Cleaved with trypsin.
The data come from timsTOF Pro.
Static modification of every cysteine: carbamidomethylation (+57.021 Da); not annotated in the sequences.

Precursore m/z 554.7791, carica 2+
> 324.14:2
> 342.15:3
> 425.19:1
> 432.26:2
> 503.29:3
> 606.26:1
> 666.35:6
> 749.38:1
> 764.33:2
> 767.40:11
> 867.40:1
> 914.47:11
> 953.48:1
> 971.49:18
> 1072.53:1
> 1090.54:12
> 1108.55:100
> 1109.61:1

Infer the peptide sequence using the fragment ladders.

A neutral mass of 1107.544 Da follows from the precursor at m/z 554.7791 with charge 2+.

Reading the y ions from the C-terminus, with water plus a proton (19.018) as the start:
y 432.26: +413.24 = a stretch that the mass alone does not identify
y 503.29: +71.03 = A
y 666.35: +163.06 = Y
y 767.40: +101.05 = T
y 914.47: +147.07 = F
y 971.49: +57.02 = G
Spacing between the final y ion and MH+: 137.06 = H

Starting from a proton (1.007), the b series reads from the N-terminus:
b 342.15: +341.14 = a stretch that the mass alone does not identify
b 606.26: +264.11 = a gap consistent with T + Y
b 764.33: +158.07 = a gap consistent with A + S, or G + T
Taking water and the last b ion from MH+ leaves 326.21 = a stretch that the mass alone does not identify

The complement of y 432.26 lies 87.03 from b 764.33: S

Partial sequence: HGFTYAS{326.21}.

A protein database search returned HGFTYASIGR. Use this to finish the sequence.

326.21 = IGR (calculated 326.207)
Total: 1107.546 Da calculated, 1107.544 Da from the precursor.

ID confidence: 99%
Peak identities: 432.26 is y4, 503.29 is y5, 666.35 is y6, 767.40 is y7, 914.47 is y8, 971.49 is y9, 342.15 is b3, 606.26 is b5, 764.33 is b7, 749.38 is y7-18, 953.48 is y9-18, 324.14 is b3-18, 425.19 is b4-18, 1108.55 is precursor